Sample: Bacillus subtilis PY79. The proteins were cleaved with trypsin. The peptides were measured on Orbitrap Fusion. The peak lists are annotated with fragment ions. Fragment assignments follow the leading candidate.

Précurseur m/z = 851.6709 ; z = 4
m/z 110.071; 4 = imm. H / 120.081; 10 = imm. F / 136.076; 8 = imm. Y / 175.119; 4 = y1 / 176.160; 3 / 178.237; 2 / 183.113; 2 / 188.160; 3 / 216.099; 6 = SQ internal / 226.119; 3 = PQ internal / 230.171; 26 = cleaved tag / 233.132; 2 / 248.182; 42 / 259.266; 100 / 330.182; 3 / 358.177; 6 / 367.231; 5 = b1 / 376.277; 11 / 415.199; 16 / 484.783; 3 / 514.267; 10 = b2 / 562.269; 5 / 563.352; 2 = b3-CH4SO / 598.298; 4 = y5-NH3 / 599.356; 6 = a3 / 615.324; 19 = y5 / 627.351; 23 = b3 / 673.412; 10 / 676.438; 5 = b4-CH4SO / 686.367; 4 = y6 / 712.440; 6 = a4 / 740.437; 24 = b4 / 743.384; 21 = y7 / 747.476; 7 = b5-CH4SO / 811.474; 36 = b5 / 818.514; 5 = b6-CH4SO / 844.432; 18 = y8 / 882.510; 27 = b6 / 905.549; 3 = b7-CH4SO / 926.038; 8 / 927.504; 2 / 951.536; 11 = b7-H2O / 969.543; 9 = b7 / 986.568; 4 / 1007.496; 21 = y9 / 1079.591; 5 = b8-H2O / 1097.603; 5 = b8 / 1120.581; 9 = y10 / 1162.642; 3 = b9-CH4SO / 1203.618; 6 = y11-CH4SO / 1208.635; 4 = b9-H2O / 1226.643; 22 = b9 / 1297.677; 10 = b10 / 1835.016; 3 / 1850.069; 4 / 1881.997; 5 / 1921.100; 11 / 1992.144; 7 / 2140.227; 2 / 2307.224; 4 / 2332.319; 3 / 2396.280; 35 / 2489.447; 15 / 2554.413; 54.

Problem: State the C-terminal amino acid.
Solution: Arginine, R.

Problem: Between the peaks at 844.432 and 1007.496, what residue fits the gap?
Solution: Between the peaks lies a gap of 163.064, matching tyrosine (Y), for which the residue mass is 163.063.

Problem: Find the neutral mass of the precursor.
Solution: 3402.654 Da [(m/z − 1.00728) × 4].

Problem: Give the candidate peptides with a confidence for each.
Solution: [+229.1629]-HM[+15.9949]LLAASQEAVSYGANTFM[+15.9949]IYTGAPQNTR
Assignment confidence: 99%